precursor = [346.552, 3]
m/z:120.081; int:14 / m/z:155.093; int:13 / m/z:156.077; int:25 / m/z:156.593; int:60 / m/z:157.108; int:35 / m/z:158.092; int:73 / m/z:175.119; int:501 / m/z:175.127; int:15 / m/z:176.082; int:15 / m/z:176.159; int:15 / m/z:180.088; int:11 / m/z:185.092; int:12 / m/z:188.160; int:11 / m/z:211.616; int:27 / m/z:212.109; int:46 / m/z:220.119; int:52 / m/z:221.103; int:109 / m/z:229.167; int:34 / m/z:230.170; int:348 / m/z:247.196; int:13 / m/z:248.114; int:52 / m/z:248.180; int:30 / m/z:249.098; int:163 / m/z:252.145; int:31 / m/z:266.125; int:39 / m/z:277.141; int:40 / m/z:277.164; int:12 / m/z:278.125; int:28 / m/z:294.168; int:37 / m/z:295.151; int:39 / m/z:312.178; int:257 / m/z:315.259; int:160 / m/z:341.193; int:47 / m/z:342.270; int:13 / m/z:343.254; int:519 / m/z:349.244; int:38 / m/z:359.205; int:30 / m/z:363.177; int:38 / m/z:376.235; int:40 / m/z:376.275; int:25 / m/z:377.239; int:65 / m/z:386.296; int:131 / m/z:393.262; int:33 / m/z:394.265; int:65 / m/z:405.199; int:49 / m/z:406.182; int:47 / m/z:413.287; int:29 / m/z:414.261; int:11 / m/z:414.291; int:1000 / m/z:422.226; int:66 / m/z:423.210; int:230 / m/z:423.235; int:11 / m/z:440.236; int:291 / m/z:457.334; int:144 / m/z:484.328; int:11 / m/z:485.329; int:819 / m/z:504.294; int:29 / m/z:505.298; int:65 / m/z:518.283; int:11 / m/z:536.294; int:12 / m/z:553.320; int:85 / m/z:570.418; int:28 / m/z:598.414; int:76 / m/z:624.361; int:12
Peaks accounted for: y1 at 175.12, y2 at 312.18, y2++ at 156.59, y3 at 440.24, y4 at 553.32, y4++ at 277.16, y5 at 624.36, b1 at 343.25, b2 at 414.29, b3 at 485.33, b4 at 598.41, y1-H2O at 157.11, y1-NH3 at 158.09, y2-H2O at 294.17, y2-NH3 at 295.15, y3-H2O at 422.23, y3-NH3 at 423.21, y3-NH3++ at 212.11, y4-NH3 at 536.29, a1 at 315.26, a2 at 386.30, a3 at 457.33, a4 at 570.42, internal-QH at 266.13, cleaved tag at 230.17
Proposed peptide: (+229.16)-LAALQHR
Confidence: 99%
Competing matches: nothing close
Modified residues: a TMT 6/10/11-plex tag on the N-terminus; Molecular formula: C43[13C]4H81N14[15N]O11; Intensity explained: 79%; Bond coverage: 6 of 6; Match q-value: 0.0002; Source protein: SH3 domain and tetratricopeptide repeat-containing protein 1 (SH3TC1, Q8TE82); Species: Homo sapiens; Observed mass: 1036.634 Da

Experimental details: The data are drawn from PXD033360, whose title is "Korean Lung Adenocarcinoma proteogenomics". Biological source: Homo sapiens. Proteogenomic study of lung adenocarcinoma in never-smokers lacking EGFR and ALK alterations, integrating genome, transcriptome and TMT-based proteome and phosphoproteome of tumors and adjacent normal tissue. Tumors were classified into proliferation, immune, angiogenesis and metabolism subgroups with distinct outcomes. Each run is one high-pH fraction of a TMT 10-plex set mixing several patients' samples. Protease: trypsin. MS2 spectra: HCD, acquired on Q Exactive.